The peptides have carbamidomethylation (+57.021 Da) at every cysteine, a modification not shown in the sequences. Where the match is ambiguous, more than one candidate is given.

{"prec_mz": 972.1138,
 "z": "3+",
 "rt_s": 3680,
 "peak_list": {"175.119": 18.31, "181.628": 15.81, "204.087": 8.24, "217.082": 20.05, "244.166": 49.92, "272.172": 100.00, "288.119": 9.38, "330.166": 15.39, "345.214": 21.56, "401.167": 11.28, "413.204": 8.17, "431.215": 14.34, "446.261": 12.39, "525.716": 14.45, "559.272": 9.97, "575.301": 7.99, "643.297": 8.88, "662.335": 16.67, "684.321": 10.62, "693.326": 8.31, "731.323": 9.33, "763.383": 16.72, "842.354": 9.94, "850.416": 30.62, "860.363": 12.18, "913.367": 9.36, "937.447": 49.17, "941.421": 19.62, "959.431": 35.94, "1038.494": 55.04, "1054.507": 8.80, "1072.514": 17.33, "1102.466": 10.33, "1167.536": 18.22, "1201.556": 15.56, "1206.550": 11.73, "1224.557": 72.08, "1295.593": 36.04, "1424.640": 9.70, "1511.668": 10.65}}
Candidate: TDLTQGDEVIETTSEAGETSSTSETTPK
How sure: secure
Competing matches: none
Modified residues: none | Error: +3.3 ppm | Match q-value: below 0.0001 | Measured neutral mass: 2913.320 Da | Stretches of unproven order: T1-D2, G6-D7, P27-K28
Peak annotations:
217.082  b2
244.166  y2
288.119  internal SEA
330.166  b3
345.214  y3
401.167  internal GDEV
413.204  b4-H2O
431.215  b4
446.261  y4
559.272  b5
575.301  y5
662.335  y6
731.323  b7
763.383  y7
842.354  b8-H2O
850.416  y8
860.363  b8
937.447  y9
941.421  b9-H2O
959.431  b9
1038.494  y10
1054.507  b10-H2O
1072.514  b10
1167.536  y11
1201.556  b11
1206.550  y12-H2O
1224.557  y12
1295.593  y13
1424.640  y14
1511.668  y15

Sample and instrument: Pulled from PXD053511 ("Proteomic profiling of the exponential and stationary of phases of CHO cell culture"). Sample organism: Cricetulus griseus. The sample: strain: CHO-K1GS (non-antibody producing); material: cell pellet; medium: CD FortiCHO with 4 mM L-glutamine; treatment: cycloheximide before harvest; dose: 100 µg/ml for 5 min; time: 96 h (exponential phase). The proteins underwent trypsin digestion. MS/MS on Orbitrap Eclipse, fragmentation by HCD.